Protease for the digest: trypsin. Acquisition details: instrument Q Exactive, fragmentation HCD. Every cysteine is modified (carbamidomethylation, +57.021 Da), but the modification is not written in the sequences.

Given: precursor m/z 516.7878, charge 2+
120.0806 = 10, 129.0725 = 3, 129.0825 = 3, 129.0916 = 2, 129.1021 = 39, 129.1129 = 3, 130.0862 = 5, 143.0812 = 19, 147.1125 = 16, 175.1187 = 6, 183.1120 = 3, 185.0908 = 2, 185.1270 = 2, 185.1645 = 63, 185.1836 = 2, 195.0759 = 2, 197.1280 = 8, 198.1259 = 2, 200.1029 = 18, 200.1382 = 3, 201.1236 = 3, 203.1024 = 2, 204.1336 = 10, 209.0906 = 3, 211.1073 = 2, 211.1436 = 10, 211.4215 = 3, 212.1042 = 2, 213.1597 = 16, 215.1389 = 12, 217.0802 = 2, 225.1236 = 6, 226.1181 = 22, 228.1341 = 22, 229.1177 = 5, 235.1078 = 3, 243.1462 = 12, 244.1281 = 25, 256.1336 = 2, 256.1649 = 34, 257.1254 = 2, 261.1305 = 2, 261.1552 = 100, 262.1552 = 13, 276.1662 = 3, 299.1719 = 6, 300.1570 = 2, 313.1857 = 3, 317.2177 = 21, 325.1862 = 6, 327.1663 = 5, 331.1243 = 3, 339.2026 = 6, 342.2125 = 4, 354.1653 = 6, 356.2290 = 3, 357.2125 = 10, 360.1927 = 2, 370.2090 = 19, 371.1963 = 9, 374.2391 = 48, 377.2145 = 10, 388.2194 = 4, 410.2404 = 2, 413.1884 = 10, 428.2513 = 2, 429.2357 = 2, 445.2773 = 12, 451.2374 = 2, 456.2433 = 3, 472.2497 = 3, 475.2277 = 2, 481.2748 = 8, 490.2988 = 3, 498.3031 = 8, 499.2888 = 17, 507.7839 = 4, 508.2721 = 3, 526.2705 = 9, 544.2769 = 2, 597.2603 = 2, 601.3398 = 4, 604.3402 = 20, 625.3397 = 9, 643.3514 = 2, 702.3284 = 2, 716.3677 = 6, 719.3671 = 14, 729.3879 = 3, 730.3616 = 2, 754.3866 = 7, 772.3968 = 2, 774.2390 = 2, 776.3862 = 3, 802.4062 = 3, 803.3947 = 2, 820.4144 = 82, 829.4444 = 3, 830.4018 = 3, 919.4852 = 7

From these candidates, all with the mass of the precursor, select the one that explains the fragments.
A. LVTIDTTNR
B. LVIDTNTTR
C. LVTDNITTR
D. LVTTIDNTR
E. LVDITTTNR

C
The matched b and y ions number 6 for A, 7 for B, 10 for C, 7 for D and 4 for E.

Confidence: very high, 99%
Peaks accounted for:
Imm-R: 129.1129
y1: 175.1187
a2: 185.1645
b2: 213.1597
y2: 276.1662
internal TDN: 331.1243
y3: 377.2145
b4: 429.2357
y8-H2O++: 451.2374
y4: 490.2988
precursor-H2O++: 507.7839
precursor-NH3++: 508.2721
y5: 604.3402
y6: 719.3671
y7-H2O: 802.4062
y7-NH3: 803.3947
y7: 820.4144
y8: 919.4852